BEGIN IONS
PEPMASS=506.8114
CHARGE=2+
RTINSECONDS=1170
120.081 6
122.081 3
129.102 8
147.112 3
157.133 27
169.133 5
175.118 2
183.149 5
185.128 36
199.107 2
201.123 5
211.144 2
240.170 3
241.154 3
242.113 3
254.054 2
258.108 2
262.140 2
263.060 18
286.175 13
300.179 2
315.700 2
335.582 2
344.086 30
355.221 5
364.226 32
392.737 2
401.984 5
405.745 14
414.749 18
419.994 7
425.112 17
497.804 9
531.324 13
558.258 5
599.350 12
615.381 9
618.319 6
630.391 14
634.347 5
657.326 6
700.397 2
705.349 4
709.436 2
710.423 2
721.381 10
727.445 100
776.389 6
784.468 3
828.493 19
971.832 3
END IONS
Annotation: 147.112 y_1 +K | 262.140 y_2 +D | 531.324 y_4 +LR | 630.391 y_5 +V | 315.700 y_5++ | 727.445 y_6 +P | 364.226 y_6++ | 828.493 y_7 +T | 414.749 y_7++ | 185.128 b_2 +AL | 286.175 b_3 +T | 129.102 y_1-H2O | 709.436 y_6-H2O | 710.423 y_6-NH3 | 355.221 y_6-H2O++ | 405.745 y_7-H2O++ | 157.133 a_2 | 497.804 precursor-H2O++ | 199.107 internal TP
Putative IDs:
1. ALTPVLRDK | firm
Formula: C45H81N13O13
Theoretical neutral mass: 1011.6077 Da
Matched intensity: 62%
Cleavages seen: 6 of 8
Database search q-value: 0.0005
Source protein: Uncharacterized protein (SS50377_12664, V6LSD0)
Position in protein: 565-573
Taxon: Spironucleus salmonicida
Measured neutral mass: 1011.608 Da

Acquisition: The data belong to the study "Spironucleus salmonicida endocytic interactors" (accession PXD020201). Taxon: Spironucleus salmonicida. Recorded for this sample: extract: native anti-HA co-immunoprecipitation eluate. Proteins were proteolysed with trypsin. The data come from Orbitrap Fusion Lumos.